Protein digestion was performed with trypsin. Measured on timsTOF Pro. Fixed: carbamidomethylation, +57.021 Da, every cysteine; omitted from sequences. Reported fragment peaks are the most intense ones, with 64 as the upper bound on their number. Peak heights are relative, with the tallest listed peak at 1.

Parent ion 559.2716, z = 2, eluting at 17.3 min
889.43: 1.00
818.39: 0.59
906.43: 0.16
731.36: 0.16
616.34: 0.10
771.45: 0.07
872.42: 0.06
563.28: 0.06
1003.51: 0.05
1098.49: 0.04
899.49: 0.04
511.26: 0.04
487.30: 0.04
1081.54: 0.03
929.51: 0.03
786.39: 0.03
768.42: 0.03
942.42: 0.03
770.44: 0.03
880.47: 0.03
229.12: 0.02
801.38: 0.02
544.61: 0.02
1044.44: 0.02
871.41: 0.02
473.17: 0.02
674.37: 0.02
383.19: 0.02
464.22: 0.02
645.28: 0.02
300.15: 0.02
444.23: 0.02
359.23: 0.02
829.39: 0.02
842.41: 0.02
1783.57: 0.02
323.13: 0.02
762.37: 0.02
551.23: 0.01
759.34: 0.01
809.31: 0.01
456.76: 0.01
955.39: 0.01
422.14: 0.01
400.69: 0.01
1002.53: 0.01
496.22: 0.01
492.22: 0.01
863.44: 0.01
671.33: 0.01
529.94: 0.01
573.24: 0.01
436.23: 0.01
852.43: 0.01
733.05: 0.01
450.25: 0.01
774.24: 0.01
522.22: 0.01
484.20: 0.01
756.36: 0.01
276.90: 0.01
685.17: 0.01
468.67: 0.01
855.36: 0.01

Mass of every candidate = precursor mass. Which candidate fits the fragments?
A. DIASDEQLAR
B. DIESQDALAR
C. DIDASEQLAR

The peptide is DIASDEQLAR (A). b and y ions with a match: 9 for A, 4 for B and 6 for C.

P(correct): 0.99
What each peak is: 889.43: y8, 818.39: y7, 731.36: y6, 616.34: y5, 872.42: b8, 487.30: y4, 229.12: b2, 801.38: y7-17, 871.41: y8-18, 300.15: b3, 400.69: y7-18^2+, 1002.53: y9, 484.20: b5-18, 855.36: b8-17